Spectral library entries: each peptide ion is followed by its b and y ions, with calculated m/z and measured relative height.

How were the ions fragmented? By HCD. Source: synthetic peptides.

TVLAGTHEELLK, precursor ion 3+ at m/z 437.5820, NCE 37
147.113	100	y1
201.123	73	b2
260.197	35	y2
314.207	3	b3
373.281	14	y3
384.716	51	y6^2
435.240	16	y7^2
463.751	28	y8^2
499.269	37	y9^2
502.324	23	y4
555.811	5	y10^2
631.366	36	y5
768.425	30	y6
869.473	8	y7
926.494	23	y8
938.458	1	b9
997.531	20	y9

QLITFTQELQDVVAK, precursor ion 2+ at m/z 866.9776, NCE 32
147.113	20	y1
218.150	42	y2
242.150	100	b2
317.218	31	y3
355.234	60	b3
416.287	22	y4
456.282	6	b4
515.282	1	y9^2
531.314	22	y5
565.806	4	y10^2
639.340	1	y11^2
659.372	25	y6
689.864	1	y12^2
772.456	30	y7
901.499	32	y8
961.499	6	b8
1029.557	29	y9
1074.583	2	b9
1130.605	69	y10
1277.674	39	y11
1317.668	2	b11
1378.721	68	y12
1491.805	31	y13
1604.889	2	y14

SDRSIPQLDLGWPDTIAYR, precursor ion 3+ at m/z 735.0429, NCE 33
175.119	4	y1
328.672	3	b6^2
338.182	2	y2
359.167	1	b3
392.701	4	b7^2
409.219	10	y3
418.219	19	y7^2
446.199	3	b4
449.243	4	b8^2
506.757	6	b9^2
511.259	2	y8^2
522.303	4	y4
559.283	26	b5
563.299	2	b10^2
591.809	3	b11^2
623.351	22	y5
656.336	1	b6
684.849	4	b12^2
733.375	1	b13^2
738.378	11	y6
774.396	1	y13^2
784.395	13	b7
835.431	100	y7
897.479	4	b8
1012.506	26	b9
1021.510	10	y8
1078.532	22	y9
1125.590	4	b10
1182.611	28	b11
1191.616	3	y10
1306.643	4	y11
1368.691	6	b12
1419.727	1	y12

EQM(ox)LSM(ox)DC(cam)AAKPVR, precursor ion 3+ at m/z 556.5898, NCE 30
175.119	11	y1
258.108	7	b2
321.208	3	y6^2
371.240	31	y3
401.224	18	y7^2
405.144	5	b3
458.737	15	y8^2
499.335	9	y4
532.255	27	y9^2
570.372	8	y5
575.771	100	y10^2
632.313	56	y11^2
641.409	8	y6
705.831	24	y12^2
801.440	7	y7
916.467	6	y8
1150.534	2	y10

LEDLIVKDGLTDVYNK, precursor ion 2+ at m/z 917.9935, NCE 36
147.113	16	y1
243.134	25	b2
261.156	26	y2
358.161	100	b3
424.219	21	y3
471.245	36	b4
523.287	9	y4
584.329	7	b5
638.314	4	y5
739.362	10	y6
909.468	17	y8
1024.495	11	y9
1152.589	15	y10
1251.658	8	y11
1312.699	3	b12

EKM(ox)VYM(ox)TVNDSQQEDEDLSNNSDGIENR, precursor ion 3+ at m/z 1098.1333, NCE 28
175.119	13	y1
258.145	6	b2
289.162	35	y2
405.180	6	b3
418.204	46	y3
504.249	9	b4
531.289	6	y4
588.310	68	y5
667.303	8	y12^2
667.312	8	b5
703.337	23	y6
790.369	32	y7
793.845	3	b13^2
814.347	6	b6
858.366	2	b14^2
904.412	32	y8
915.395	5	b7
980.401	3	b16^2
1014.463	11	b8
1018.455	46	y9
1025.433	2	y18^2
1037.914	2	b17^2
1105.487	100	y10
1128.506	5	b9
1218.571	27	y11
1243.533	8	b10
1330.565	5	b11
1333.598	23	y12
1444.610	3	y25^2
1458.624	5	b12
1462.641	7	y13
1577.667	15	y14
1706.710	8	y15

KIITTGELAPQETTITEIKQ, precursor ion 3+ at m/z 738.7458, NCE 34
147.076	63	y1
242.186	40	b2
275.171	100	y2
355.270	18	b3
388.255	34	y3
428.761	2	b8^2
456.318	6	b4
512.805	2	b10^2
517.298	13	y4
557.366	10	b5
614.387	9	b6
618.346	46	y5
641.356	8	b12^2
644.343	29	y11^2
731.430	21	y6
743.430	67	b7
832.477	17	y7
856.514	50	b8
927.551	92	b9
933.525	19	y8
1062.568	17	y9
1152.662	5	b11
1190.626	3	y10
1287.679	11	y11

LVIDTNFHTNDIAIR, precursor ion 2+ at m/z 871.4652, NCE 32
175.119	41	y1
213.160	88	b2
288.203	7	y2
326.244	14	b3
359.240	18	y3
441.271	14	b4
470.254	15	y8^2
472.324	60	y4
543.788	6	y9^2
587.351	14	y5
600.810	8	y10^2
651.333	42	y11^2
656.361	7	b6
701.394	38	y6
708.847	44	y12^2
765.389	65	y13^2
802.442	85	y7
803.430	17	b7
814.923	8	y14^2
939.501	100	y8
940.489	41	b8
1086.569	45	y9
1200.612	33	y10
1270.606	13	b11
1301.660	30	y11
1416.687	53	y12
1529.771	34	y13

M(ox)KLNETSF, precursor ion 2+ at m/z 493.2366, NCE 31
166.086	100	y1
253.118	68	y2
276.138	13	b2
316.657	3	b5^2
354.166	3	y3
367.181	3	b6^2
389.222	11	b3
503.265	7	b4
632.307	17	b5
733.355	15	b6
820.387	12	b7

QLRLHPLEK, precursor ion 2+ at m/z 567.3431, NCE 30
147.113	30	y1
276.155	33	y2
324.701	13	b5^2
373.227	15	b6^2
389.239	4	y3
398.251	3	b3
429.769	20	b7^2
486.292	57	y4
494.290	50	b8^2
511.335	4	b4
648.394	100	b5
858.531	30	b7
987.573	15	b8

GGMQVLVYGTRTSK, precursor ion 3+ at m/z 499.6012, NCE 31
115.050	3	b2
147.113	16	y1
234.145	2	y2
246.091	11	b3
325.185	3	y6^2
374.149	9	b4
406.717	29	y7^2
456.251	40	y8^2
473.218	3	b5
512.793	51	y9^2
562.327	46	y10^2
586.302	3	b6
592.341	6	y5
626.356	31	y11^2
632.329	2	b12^2
649.363	49	y6
691.877	10	y12^2
812.426	100	y7
911.495	35	y8
1024.579	20	y9
1123.647	3	y10

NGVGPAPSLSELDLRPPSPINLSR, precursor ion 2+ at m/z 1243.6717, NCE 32
172.072	4	b2
175.119	14	y1
262.151	3	y2
271.140	6	b3
328.162	3	b4
375.235	3	y3
489.278	4	y4
496.251	3	b6
680.336	2	b8
699.415	7	y6
739.428	8	y13^2
793.420	4	b9
803.949	2	y14^2
847.465	4	y15^2
880.452	2	b10
883.500	2	y8
904.007	4	y16^2
980.552	63	y9
996.050	11	y18^2
1009.495	4	b11
1080.095	6	y20^2
1108.605	9	y21^2
1122.579	4	b12
1136.653	3	y10
1158.140	3	y22^2
1186.650	4	y23^2
1237.606	43	b13
1249.738	100	y11
1350.690	2	b14
1477.849	4	y13
1506.791	17	b15

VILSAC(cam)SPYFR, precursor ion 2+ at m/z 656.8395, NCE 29
175.119	6	y1
213.160	74	b2
322.187	3	y2
326.244	12	b3
413.276	4	b4
415.187	4	y6^2
450.705	3	y7^2
484.313	2	b5
494.221	2	y8^2
550.763	12	y9^2
582.303	25	y4
607.305	1	y10^2
669.336	32	y5
829.366	48	y6
900.403	43	y7
987.435	100	y8
1100.519	95	y9
1213.603	2	y10